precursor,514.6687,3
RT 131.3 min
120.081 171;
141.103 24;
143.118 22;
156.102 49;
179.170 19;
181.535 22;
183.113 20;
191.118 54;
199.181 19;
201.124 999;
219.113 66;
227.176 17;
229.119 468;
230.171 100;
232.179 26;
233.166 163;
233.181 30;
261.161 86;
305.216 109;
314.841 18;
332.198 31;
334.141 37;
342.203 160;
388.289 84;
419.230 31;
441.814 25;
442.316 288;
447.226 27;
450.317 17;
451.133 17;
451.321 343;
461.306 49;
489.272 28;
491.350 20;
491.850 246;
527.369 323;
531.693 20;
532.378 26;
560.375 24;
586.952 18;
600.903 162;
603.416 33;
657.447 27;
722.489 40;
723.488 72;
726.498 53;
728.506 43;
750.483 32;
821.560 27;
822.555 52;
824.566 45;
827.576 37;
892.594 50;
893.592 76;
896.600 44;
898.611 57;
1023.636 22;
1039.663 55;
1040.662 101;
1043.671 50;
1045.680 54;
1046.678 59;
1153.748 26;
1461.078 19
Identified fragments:
451.321  y1 +K(tmtpro)
442.316  y2 2+ +K(tmtpro)
491.850  y3 2+ +V
527.369  y4 2+ +A
600.903  y5 2+ +F
657.447  y6 2+ +I
229.119  b2 +DI
342.203  b3 +I
489.272  b4 +F
201.124  a2
191.118  internal FA-CO
199.181  internal II-CO
219.113  internal FA
227.176  internal II
233.166  internal IF-CO
261.161  internal IF
332.198  internal IFA
532.378  internal VK(tmtpro)
603.416  internal AVK(tmtpro)
750.483  internal FAVK(tmtpro)
120.081  Imm-F
305.216  tag ion
Interpretation: DIIFAVK(tmtpro)K(tmtpro), probability 99%
Modifications: a TMTpro tag on K7 and a TMTpro tag on K8
Molecular formula: C61[13C]14H126N12[15N]4O17
Calculated monoisotopic mass: 1540.9838 Da
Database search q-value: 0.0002
Stretches of unproven order: D1-I2

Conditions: The sample was taken from Mus musculus. Experimental condition: strain: Ts65Dn x B6C3F1 offspring; material: cerebral cortex synaptic fraction; extract: Triton-insoluble synaptic fraction. The protease used was trypsin. The data come from Orbitrap Fusion.